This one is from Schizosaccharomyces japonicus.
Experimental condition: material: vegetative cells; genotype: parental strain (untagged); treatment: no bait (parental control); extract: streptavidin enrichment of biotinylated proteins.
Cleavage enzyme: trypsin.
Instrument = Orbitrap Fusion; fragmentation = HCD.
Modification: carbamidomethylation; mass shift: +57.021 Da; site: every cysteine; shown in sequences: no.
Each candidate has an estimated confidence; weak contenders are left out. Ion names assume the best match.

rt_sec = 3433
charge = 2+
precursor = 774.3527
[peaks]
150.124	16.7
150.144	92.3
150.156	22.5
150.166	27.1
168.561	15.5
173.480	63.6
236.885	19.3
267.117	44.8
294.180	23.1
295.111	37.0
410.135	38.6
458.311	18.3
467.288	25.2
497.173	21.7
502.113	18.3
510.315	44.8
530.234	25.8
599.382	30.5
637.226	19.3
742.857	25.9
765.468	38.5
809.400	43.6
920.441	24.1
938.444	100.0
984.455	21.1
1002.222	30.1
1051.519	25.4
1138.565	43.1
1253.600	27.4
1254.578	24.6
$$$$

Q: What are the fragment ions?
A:
- y_2, 294.180
- y_7, 809.400
- y_8, 938.444
- y_9, 1051.519
- y_10, 1138.565
- y_11, 1253.600
- b_2, 295.111
- b_3, 410.135
- b_4, 497.173
- y_8-18, 920.441
- a_2, 267.117

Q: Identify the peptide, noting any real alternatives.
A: M(+15.99)FDSIESAIEDFK
P(correct): 0.99

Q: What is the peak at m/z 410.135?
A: At m/z 410.135 the ion is b_3, which denotes the first 3 residues (MFD), charge 1+.

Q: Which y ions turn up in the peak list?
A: y2, y7, y8, y9, y10 and y11.